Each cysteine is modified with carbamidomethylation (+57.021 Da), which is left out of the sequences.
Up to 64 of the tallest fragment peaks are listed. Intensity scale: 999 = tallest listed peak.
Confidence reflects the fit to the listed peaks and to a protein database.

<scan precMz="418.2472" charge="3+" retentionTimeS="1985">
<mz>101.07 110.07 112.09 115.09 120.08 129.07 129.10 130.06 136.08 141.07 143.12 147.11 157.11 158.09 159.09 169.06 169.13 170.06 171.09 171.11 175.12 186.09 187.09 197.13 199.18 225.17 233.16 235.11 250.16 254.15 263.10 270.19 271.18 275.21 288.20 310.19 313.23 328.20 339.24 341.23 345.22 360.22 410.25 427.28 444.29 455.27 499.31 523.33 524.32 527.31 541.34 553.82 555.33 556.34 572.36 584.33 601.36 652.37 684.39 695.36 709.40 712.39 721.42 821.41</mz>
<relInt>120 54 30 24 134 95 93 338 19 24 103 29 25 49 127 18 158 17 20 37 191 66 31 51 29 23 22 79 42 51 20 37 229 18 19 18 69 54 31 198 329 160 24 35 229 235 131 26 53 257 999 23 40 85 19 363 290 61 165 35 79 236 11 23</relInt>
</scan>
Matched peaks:
175.12  y_1
288.20  y_2
345.22  y_3
444.29  y_4
541.34  y_5
271.18  y_5 2+
270.19  b_2
341.23  b_3
527.31  b_4
584.33  b_5
712.39  b_6
157.11  y_1-H2O
158.09  y_1-NH3
328.20  y_3-NH3
524.32  y_5-NH3
652.37  y_6-NH3
709.40  y_7-NH3
695.36  b_6-NH3
313.23  a_3
499.31  a_4
556.34  a_5
684.39  a_6
143.12  int GL-CO
169.13  int PV-CO
171.11  int GL
186.09  int GQ
197.13  int PV
254.15  int PVG
101.07  imm Q
112.09  imm R-NH3
159.09  imm W
Proposed peptides:
* RLAWGQPVGLR [99%]
Mods: none | Formula: C57H93N19O13 | Calculated mass: 1251.7200 Da | Intensity explained: 69% | Backbone bonds with an ion: 9 of 10 | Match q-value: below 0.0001 | Species: Homo sapiens | Measured neutral mass: 1251.720 Da | Stretches of unproven order: R1-L2

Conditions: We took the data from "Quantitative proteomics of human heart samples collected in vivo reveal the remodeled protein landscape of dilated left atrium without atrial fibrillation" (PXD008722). Material from Homo sapiens was analysed. The sample: material: right atrium biopsy; clinical group: mitral valve regurgitation; fraction: 6. The peptides result from digestion with trypsin. Peptides were fragmented with HCD and the spectra were recorded on Q Exactive.